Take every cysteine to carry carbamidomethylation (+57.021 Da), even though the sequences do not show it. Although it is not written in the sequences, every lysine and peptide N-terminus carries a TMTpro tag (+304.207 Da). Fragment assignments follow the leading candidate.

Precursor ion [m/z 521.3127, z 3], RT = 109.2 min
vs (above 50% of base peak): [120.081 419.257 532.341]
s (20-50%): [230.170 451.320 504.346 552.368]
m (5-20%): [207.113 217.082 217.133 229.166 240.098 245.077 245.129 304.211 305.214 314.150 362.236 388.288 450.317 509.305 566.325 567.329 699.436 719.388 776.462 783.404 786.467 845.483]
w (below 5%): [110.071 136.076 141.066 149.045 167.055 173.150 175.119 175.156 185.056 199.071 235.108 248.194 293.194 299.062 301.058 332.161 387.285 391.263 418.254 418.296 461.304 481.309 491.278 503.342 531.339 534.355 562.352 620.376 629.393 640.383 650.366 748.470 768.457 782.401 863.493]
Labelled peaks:
Imm-F: 120.081
internal FS-CO: 207.113
internal PF-CO: 217.133
internal FS: 235.108
internal PF: 245.129
intact tag: 305.214
internal PFS-H2O: 314.150
internal PFS: 332.161
a_1+: 391.263
b_1+: 419.257
y_1+: 451.320
a_2+: 504.346
b_2+: 532.341
y_2-H2O+: 534.355
y_2+: 552.368
b_3+: 629.393
y_3+: 699.436
a_4+: 748.470
y_4-H2O+: 768.457
b_4+: 776.462
y_4+: 786.467
b_5-H2O+: 845.483
b_5+: 863.493
Assignment: NLPFSFTK
How sure: 99%
Formula: C62[13C]14H118N12[15N]4O18
Precursor error: +0.1 ppm
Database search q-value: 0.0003
Observed mass: 1560.916 Da

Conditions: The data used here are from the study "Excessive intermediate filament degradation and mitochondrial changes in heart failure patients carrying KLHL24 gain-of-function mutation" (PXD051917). Sample origin: Homo sapiens. The study asks how a gain-of-function mutation in the ubiquitin ligase adaptor KLHL24 causes heart failure. It compares patient-derived induced pluripotent stem cell cardiomyocytes carrying the mutation with gene-repaired isogenic controls by TMT proteomics, and patient left ventricle tissue with control tissue by label-free proteomics. Digestion enzyme: trypsin. Instrument: Orbitrap Exploris 480, HCD.